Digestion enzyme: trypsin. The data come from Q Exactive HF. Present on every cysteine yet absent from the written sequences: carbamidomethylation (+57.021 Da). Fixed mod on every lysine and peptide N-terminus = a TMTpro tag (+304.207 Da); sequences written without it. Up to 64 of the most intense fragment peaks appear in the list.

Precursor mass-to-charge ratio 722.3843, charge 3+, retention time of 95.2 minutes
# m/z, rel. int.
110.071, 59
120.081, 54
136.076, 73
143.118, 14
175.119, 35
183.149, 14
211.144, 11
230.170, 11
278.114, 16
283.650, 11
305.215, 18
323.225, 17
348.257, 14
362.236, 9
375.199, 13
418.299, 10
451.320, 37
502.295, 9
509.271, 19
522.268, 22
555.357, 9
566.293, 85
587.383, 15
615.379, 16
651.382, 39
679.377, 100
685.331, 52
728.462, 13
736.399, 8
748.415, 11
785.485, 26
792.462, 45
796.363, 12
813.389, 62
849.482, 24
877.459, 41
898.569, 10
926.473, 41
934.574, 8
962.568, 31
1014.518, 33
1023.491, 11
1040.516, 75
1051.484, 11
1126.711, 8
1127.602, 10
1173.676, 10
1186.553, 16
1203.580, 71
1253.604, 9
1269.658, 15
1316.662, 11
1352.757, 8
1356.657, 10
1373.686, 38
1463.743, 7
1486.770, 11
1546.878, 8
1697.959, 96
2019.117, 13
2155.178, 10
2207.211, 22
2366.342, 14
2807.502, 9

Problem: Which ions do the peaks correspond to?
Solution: 175.119: y1 +R, 375.199: y3 +AE, 522.268: y4 +F, 685.331: y5 +Y, 813.389: y6 +Q, 926.473: y7 +L, 1040.516: y8 +N, 1203.580: y9 +Y, 1316.662: y10 +L, 1373.686: y11 +G, 1486.770: y12 +L, 362.236: b1 +G, 509.271: b2 +M(ox), 566.293: b3 +G, 679.377: b4 +L, 792.462: b5 +L, 849.482: b6 +G, 962.568: b7 +L, 1352.757: b10 +YNL, 796.363: y6-NH3, 1023.491: y8-NH3, 1186.553: y9-NH3, 1356.657: y11-NH3, 502.295: b3-CH4SO, 615.379: b4-CH4SO, 728.462: b5-CH4SO, 785.485: b6-CH4SO, 898.569: b7-CH4SO, 651.382: a4, 934.574: a7, 278.114: internal YN, 120.081: imm(F), 136.076: imm(Y), 305.215: intact tag

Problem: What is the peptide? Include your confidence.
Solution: GM(ox)GLLGLYNLQYFAER
Match probability: 0.99

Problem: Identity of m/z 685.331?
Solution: m/z 685.331 is assigned as y5, that is, the last 5 residues (YFAER), charge 1+.